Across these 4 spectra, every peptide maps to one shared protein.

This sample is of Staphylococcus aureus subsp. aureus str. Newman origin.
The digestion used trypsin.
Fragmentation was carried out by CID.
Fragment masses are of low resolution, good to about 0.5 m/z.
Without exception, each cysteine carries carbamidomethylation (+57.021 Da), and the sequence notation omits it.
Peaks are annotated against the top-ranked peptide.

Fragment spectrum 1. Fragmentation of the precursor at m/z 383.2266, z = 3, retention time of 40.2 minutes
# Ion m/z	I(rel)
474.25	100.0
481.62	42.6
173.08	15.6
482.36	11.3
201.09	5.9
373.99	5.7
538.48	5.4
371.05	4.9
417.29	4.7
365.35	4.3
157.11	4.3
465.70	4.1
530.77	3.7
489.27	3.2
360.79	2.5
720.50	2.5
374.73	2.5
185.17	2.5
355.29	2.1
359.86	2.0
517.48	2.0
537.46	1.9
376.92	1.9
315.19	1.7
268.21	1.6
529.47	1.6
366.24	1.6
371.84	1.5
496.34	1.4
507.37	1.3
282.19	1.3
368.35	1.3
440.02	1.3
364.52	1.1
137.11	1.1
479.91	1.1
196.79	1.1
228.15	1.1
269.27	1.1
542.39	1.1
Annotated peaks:
y8^2+: 474.25
a2: 173.08
b2: 201.09
y7^2+: 417.29
y9^2+: 530.77
y4-H2O: 489.27
y6^2+: 360.79
y6: 720.50
Best hit: SININVDTK[+8.0142]K[+8.0142] [secure, 99%]

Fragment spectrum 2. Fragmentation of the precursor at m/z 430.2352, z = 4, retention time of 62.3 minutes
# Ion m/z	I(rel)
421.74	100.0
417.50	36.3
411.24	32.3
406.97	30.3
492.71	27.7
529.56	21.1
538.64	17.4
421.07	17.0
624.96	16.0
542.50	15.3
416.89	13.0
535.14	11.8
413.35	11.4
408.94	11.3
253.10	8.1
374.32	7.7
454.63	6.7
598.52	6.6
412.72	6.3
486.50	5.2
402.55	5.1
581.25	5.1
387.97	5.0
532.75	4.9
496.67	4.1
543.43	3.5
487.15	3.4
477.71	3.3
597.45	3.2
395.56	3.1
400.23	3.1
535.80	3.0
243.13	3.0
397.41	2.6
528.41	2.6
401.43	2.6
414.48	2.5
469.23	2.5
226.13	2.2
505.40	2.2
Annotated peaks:
y12^3+: 492.71
y10^2+: 624.96
y4^2+: 253.10
b2: 243.13
b2-NH3: 226.13
y4: 505.40
Best hit: NQNISYK[+8.0142]DLEDK[+8.0142]VK[+8.0142] [secure, 99%]

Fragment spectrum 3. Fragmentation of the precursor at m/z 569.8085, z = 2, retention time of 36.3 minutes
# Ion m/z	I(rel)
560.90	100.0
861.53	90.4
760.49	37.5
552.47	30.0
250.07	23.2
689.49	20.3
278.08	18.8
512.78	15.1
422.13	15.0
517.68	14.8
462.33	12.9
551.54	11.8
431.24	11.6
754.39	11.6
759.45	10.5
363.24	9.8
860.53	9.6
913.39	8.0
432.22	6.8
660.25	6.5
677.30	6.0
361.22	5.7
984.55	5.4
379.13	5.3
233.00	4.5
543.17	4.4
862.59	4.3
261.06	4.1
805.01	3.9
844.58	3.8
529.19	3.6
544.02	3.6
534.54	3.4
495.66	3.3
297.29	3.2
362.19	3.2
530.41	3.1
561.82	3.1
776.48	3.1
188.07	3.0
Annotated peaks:
precursor-H2O^2+: 560.90
y8: 861.53
y7: 760.49
a2: 250.07
y6: 689.49
b2: 278.08
y9^2+: 512.78
a4: 422.13
y4: 462.33
y8^2+: 431.24
b7-NH3: 759.45
y3: 363.24
b8: 913.39
b6-NH3: 660.25
b6: 677.30
b3-H2O: 361.22
b9: 984.55
b3: 379.13
y8 isotope: 862.59
b2-NH3: 261.06
y8-NH3: 844.58
b7: 776.48
Best hit: NYTANLVHAK[+8.0142] [secure, 99%]

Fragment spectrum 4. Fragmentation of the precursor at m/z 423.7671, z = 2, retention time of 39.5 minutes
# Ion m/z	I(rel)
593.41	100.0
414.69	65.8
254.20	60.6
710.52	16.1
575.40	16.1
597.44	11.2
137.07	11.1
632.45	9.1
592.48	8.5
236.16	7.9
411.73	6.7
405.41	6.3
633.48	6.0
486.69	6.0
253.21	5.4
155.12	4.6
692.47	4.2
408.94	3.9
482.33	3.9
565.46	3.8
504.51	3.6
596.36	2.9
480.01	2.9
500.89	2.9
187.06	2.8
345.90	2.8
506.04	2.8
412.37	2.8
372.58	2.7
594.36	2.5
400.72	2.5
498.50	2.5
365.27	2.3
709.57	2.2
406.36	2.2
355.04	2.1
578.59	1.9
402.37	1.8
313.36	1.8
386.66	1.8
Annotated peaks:
b5: 593.41
precursor-H2O^2+: 414.69
y2: 254.20
y6: 710.52
b5-H2O: 575.40
y5: 597.44
y1-H2O: 137.07
y2-H2O: 236.16
y1: 155.12
y4: 482.33
b5 isotope: 594.36
b3: 365.27
Best hit: K[+8.0142]IDIDVK[+8.0142] [secure, 99%]

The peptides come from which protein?
65 kDa membrane protein (NWMN_1872, A6QIG2).

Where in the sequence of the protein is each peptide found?
NQNISYKDLEDKVK (184-197), SININVDTKK (250-259), NYTANLVHAK (346-355), KIDIDVK (464-470).

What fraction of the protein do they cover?
Covered residues: 41/584 (7%).